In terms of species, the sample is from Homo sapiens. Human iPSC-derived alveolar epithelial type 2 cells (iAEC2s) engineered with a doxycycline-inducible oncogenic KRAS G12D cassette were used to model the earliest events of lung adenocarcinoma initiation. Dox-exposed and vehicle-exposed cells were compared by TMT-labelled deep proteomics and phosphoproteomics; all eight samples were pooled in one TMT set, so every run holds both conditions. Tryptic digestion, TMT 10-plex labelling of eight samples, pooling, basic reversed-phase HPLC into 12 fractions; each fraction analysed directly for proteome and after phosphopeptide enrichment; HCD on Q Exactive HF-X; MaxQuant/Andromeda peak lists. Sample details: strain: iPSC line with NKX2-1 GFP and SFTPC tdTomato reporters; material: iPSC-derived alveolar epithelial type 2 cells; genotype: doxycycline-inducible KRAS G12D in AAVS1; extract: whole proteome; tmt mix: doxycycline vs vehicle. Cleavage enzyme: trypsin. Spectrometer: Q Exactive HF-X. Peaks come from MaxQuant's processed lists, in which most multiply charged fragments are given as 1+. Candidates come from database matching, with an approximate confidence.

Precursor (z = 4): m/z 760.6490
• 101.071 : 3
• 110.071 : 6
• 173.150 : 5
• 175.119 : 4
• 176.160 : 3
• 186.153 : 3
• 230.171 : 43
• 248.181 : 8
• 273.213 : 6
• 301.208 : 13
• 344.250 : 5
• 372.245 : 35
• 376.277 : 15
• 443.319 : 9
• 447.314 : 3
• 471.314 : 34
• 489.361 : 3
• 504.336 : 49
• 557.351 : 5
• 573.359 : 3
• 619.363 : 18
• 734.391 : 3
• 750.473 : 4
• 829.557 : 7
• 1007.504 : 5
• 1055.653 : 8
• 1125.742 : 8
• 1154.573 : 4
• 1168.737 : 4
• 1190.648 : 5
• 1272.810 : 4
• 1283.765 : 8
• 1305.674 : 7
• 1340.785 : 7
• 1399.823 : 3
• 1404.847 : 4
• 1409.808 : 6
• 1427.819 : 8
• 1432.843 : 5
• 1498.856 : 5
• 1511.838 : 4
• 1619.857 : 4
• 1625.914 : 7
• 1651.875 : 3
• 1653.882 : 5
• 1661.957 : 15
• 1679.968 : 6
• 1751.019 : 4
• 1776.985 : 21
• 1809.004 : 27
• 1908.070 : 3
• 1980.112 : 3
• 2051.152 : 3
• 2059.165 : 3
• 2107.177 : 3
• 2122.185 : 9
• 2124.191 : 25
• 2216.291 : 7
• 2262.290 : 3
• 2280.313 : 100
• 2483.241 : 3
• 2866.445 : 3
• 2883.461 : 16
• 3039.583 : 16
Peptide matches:
1. (tmt)-VLDMEGK(tmt)DEELIK(tmt)MEEQC(cam)R (0.60)
Assigned peaks: 101.071 -> Q immonium | 175.119 -> y1 | 230.171 -> intact tag | 557.351 -> b3 | 1305.674 -> y8-17 | 2483.241 -> y16 | 3039.583 -> precursor